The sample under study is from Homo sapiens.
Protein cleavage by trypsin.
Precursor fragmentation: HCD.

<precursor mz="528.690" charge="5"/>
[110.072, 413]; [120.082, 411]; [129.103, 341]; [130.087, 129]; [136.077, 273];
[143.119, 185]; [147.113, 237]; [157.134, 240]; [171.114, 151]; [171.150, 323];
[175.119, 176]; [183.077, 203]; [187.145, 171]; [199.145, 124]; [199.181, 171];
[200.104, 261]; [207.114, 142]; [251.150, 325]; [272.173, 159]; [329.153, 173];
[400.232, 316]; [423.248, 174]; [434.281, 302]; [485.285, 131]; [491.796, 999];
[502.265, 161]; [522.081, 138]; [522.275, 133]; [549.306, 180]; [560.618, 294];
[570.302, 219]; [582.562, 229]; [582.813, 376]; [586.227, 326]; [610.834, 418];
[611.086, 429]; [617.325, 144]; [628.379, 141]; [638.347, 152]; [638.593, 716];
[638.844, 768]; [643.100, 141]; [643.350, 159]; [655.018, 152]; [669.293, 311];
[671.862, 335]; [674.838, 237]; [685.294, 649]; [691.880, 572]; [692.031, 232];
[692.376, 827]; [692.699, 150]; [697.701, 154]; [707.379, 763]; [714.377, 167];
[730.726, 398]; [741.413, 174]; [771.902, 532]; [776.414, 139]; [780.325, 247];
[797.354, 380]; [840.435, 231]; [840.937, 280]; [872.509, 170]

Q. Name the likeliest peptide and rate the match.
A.
- AQLHVQGLLHEAGSTDDRIVVPQR, probability 0.99

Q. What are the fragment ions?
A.
  110.072 imm H
  175.119 y1
  183.077 b2-NH3
  200.104 b2
  400.232 y3
  434.281 y7^2
  491.796 y8^2
  560.618 y15^3
  643.350 y11^2
  655.018 y18^3
  671.862 y12^2
  697.701 y19^3
  707.379 y13^2
  714.377 b20^3
  730.726 y20^3
  771.902 b15^2
  776.414 y21^3
  840.435 y15^2
  840.937 y15^2 isotope